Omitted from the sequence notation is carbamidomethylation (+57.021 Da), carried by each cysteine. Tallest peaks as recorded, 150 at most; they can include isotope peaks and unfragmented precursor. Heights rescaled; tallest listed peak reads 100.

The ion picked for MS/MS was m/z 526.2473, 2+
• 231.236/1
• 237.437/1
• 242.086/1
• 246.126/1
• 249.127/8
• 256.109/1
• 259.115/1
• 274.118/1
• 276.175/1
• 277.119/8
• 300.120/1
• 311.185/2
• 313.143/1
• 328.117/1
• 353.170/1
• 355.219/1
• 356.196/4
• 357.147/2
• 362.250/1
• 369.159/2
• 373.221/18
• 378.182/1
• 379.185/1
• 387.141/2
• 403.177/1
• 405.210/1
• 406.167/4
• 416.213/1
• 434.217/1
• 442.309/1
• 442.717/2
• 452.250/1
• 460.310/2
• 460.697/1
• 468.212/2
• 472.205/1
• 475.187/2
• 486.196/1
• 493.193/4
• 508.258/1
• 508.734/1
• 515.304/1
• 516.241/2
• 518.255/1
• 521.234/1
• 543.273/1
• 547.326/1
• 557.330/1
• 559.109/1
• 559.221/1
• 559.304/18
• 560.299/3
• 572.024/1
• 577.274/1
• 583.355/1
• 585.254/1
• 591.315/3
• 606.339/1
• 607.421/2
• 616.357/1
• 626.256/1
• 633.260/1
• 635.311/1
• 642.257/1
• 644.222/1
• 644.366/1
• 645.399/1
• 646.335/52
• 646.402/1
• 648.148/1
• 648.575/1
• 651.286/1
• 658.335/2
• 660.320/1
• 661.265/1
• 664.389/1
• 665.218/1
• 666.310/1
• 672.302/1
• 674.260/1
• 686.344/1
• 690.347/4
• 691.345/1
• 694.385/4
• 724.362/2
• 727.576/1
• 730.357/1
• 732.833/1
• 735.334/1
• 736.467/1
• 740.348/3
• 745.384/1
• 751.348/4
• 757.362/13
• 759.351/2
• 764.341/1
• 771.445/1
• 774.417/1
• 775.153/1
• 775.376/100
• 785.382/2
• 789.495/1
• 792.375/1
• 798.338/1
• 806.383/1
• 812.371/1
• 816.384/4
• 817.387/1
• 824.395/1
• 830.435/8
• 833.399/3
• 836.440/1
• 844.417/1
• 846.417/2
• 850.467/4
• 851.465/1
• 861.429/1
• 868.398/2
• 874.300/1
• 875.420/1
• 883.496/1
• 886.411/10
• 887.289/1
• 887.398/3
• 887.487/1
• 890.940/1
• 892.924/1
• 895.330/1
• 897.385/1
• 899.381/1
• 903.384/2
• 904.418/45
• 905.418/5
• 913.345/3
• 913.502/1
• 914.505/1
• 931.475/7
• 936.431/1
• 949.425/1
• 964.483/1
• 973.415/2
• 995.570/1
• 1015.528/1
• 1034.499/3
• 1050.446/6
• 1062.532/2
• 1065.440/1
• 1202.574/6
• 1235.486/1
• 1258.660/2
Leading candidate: FEESWPTR 0.99
Modified residues: none; Elemental formula: C48H66N12O15; Theoretical neutral mass: 1050.4771 Da; Precursor mass error: +2.8 ppm; Backbone bonds with an ion: 5 of 7; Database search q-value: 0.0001; Observed mass: 1050.480 Da; Residues whose order the peaks leave open: P6-R8
Interpreted peaks:
| m/z | ion |
|---|---|
| 246.126 | int(SW-CO) |
| 249.127 | a2 |
| 256.109 | int(SW-H2O) |
| 274.118 | int(SW) |
| 277.119 | b2 |
| 356.196 | y3-NH3 |
| 373.221 | y3 |
| 406.167 | b3 |
| 475.187 | b4-H2O |
| 493.193 | b4 |
| 559.304 | y4 |
| 646.335 | y5 |
| 661.265 | b5-H2O |
| 757.362 | y6-H2O |
| 775.376 | y6 |
| 886.411 | y7-H2O |
| 887.398 | y7-NH3 |
| 904.418 | y7 |
| 905.418 | y7 isotope |

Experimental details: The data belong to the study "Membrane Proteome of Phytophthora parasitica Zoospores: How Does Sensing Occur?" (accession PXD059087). The sample under study is from Phytophthora nicotianae. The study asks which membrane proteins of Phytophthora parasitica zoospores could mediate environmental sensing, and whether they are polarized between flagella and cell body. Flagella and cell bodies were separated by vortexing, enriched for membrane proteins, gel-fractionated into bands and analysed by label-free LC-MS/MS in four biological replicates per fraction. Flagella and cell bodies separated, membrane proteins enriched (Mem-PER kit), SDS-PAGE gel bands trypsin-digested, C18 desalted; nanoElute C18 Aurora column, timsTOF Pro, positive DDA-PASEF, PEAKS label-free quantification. Conditions of this sample: material: zoospore flagella membrane fraction; time: zoospore stage; medium: V8 liquid medium, then 2% water agar for 7 days, zoospores released in water; extract: membrane-enriched (Mem-PER), SDS-PAGE gel band in-gel tryptic digest. Proteolysis: trypsin. The mass spectrometer used for acquisition was timsTOF Pro.